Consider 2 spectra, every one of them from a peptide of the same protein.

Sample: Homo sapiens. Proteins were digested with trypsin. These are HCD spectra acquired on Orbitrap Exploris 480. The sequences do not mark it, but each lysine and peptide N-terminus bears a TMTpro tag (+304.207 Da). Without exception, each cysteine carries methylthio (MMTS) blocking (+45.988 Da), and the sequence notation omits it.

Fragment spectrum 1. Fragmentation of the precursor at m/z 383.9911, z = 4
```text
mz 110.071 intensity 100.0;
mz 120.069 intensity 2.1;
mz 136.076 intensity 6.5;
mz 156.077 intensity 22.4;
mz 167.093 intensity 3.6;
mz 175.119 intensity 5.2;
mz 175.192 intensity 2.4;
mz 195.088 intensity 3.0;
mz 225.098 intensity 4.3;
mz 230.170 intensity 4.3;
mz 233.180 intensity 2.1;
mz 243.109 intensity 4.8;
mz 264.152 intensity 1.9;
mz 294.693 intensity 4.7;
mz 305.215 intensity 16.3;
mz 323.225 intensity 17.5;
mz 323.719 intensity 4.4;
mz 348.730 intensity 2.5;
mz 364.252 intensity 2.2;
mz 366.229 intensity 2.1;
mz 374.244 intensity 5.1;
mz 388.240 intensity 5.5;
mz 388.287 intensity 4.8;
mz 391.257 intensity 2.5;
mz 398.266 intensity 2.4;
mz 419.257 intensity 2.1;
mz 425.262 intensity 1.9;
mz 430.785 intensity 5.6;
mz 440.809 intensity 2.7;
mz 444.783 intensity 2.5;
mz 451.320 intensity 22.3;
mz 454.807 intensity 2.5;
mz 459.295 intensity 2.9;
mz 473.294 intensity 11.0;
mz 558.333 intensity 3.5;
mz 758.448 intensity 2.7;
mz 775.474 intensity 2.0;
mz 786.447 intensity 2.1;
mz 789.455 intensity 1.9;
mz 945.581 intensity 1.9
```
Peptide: RGGVTLGHK
Probability: 98%
Runners-up: nothing close
Assigned peaks: imm. H (110.071), y(1) (451.320), whole tag (305.215), b(7)(2+) (473.294), b(5)(2+) (388.240), y(2)(2+) (294.693), internal GH-CO (167.093), b(3)-NH3 (558.333), internal GH (195.088), b(5)-NH3 (758.448), b(6)(2+) (444.783), b(5) (775.474), b(7) (945.581)

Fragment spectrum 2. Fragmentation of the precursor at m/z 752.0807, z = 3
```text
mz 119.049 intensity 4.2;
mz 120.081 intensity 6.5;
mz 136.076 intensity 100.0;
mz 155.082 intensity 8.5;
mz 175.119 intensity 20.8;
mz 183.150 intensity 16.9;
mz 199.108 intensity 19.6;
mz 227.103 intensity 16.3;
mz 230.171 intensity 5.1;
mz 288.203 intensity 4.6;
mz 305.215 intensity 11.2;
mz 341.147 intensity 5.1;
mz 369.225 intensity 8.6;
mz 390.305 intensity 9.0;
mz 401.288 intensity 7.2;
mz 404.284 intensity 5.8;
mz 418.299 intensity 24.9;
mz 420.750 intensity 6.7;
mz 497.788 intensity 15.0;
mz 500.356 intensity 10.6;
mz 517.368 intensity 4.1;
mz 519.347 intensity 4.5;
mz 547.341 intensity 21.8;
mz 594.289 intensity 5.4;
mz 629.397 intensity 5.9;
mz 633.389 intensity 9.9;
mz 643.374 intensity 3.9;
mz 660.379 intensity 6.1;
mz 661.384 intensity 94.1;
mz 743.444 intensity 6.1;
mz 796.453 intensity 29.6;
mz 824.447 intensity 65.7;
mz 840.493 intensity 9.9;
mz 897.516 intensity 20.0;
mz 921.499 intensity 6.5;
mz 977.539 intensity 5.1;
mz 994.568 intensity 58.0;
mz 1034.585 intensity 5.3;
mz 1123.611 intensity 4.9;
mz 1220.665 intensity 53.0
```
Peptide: LENYPIPEPGPNEVLLR
Probability: 99%
Runners-up: nothing close
Assigned peaks: imm. Y (136.076), b(3) (661.384), b(4) (824.447), y(9) (994.568), y(11) (1220.665), a(4) (796.453), b(1) (418.299), b(2) (547.341), y(1) (175.119), y(8) (897.516), internal PE-CO (199.108), internal PE (227.103), y(9)(2+) (497.788), whole tag (305.215), y(4) (500.356), y(7) (840.493), a(3) (633.389), a(1) (390.305), internal PG (155.082), y(3) (401.288), y(7)(2+) (420.750), b(5) (921.499), y(6) (743.444), y(5) (629.397), internal PGPNEV (594.289), b(6) (1034.585), internal PNE (341.147), y(9)-NH3 (977.539), y(10) (1123.611), y(2) (288.203), a(2) (519.347), b(3)-H2O (643.374)

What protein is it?
Sorbitol dehydrogenase (SORD, Q00796).

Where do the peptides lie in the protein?
LENYPIPEPGPNEVLLR (22-38), RGGVTLGHK (167-175).

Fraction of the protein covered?
Covered residues: 26/357 (7%).